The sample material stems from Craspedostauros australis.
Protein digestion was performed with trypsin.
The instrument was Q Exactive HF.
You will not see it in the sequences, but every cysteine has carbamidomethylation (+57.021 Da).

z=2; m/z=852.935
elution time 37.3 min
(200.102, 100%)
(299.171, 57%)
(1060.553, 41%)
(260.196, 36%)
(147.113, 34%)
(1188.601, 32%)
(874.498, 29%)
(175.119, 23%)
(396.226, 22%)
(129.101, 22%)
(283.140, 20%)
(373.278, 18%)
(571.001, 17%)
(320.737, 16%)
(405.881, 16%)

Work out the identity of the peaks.
| m/z | ion |
|---|---|
| 147.113 | y1 |
| 260.196 | y2 |
| 373.278 | y3 |
| 874.498 | y8 |
| 1060.553 | y10 |
| 1188.601 | y11 |
| 200.102 | b2 |
| 299.171 | b3 |
| 129.101 | y1-H2O |

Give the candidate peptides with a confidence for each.
AQVAM(+15.99)QGENSSNVILK, very strong, 99%

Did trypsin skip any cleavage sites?
Zero missed sites.